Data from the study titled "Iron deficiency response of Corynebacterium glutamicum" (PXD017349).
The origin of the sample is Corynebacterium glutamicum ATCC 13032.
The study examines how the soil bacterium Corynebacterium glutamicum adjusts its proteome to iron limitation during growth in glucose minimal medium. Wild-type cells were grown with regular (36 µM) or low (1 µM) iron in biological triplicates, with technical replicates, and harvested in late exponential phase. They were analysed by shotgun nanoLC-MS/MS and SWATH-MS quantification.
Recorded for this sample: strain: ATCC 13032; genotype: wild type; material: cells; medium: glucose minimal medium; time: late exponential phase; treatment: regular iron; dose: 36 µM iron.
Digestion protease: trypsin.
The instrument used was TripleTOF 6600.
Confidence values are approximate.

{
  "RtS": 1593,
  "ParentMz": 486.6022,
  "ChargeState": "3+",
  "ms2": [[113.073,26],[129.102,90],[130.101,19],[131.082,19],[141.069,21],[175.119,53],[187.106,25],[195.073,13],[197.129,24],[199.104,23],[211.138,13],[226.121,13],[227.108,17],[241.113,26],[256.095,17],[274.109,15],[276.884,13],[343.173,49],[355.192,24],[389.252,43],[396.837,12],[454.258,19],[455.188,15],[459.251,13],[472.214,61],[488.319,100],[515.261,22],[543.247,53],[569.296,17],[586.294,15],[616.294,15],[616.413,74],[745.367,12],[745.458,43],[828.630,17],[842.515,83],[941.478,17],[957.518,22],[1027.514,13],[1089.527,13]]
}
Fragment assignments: y1 = 175.119 | y3 = 389.252 | y4 = 488.319 | y5 = 616.413 | y6 = 745.458 | y7 = 842.515 | b6 = 616.294 | b3-H2O = 256.095 | a2 = 131.082
Call: GTDVKDPEKVLTR (0.99)
Elemental formula: C62H108N18O22
Backbone bonds with an ion: 6 of 12
Protein match: Elongation factor G (fusA, Q8NT19)
Species: Corynebacterium glutamicum